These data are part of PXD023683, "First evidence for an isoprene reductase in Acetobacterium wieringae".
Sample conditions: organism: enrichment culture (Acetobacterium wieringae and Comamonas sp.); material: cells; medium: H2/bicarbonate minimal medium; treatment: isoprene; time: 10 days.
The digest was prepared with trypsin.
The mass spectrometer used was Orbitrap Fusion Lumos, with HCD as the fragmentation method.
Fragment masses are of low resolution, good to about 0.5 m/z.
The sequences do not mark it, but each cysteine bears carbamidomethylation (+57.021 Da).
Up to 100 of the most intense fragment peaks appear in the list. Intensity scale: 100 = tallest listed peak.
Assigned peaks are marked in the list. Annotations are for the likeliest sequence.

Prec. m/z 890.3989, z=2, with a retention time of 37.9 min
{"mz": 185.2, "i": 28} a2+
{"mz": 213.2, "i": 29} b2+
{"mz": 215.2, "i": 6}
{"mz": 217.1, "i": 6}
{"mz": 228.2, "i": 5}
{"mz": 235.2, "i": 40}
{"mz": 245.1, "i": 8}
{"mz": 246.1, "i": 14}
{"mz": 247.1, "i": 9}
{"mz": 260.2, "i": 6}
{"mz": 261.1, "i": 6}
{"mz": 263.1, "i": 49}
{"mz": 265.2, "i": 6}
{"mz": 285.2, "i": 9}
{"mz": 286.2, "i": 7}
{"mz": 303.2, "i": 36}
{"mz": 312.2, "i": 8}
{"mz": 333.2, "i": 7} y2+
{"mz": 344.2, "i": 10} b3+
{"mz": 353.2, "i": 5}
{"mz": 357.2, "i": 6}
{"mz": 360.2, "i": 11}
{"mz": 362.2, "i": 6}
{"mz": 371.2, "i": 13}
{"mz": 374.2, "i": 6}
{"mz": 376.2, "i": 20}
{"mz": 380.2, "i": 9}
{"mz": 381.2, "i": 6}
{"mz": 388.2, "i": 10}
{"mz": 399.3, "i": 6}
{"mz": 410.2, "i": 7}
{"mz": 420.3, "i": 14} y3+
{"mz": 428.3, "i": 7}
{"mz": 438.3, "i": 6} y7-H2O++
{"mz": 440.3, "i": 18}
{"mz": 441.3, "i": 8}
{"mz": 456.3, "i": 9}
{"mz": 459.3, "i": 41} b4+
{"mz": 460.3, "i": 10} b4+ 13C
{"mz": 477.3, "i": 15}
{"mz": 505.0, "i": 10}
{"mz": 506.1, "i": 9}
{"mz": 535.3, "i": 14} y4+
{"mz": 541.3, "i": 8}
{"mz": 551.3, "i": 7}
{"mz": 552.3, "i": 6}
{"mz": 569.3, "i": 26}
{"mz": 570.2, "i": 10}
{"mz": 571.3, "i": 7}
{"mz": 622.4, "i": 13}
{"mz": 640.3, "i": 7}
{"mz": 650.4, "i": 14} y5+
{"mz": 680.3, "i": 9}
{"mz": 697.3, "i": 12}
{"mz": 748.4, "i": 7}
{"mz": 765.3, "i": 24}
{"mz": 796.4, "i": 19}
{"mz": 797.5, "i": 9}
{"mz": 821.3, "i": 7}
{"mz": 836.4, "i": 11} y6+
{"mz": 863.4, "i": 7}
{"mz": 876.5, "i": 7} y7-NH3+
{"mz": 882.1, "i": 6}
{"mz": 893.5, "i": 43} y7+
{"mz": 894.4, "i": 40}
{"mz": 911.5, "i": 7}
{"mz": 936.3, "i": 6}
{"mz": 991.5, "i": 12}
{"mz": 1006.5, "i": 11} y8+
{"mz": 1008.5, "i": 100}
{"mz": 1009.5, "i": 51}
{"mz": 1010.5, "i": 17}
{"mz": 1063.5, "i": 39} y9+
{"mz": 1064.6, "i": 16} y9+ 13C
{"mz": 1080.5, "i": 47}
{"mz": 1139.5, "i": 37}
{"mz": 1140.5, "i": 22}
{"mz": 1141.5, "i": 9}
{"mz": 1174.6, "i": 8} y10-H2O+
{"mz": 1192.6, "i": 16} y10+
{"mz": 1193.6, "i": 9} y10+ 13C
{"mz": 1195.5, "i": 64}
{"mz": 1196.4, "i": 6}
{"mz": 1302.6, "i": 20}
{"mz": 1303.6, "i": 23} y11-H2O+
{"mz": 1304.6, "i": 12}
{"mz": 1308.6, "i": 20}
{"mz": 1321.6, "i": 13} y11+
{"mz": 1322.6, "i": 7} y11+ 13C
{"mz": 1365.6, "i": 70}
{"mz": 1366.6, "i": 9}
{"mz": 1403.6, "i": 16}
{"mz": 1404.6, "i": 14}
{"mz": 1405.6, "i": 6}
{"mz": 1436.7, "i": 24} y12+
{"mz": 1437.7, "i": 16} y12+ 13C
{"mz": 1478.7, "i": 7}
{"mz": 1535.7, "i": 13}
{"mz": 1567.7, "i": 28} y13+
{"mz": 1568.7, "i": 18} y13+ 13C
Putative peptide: VLMDEEGLGWDDSWK
Certainty: high, 99%
Alternatives: none
PTMs: none; Elemental formula: C79H114N18O27S; Theoretical neutral mass: 1778.7822 Da; Error: +0.6 ppm; Share of listed intensity explained: 28%; Cleavages seen: 12 of 14; Order not shown by the fragments: V1-L2, W14-K15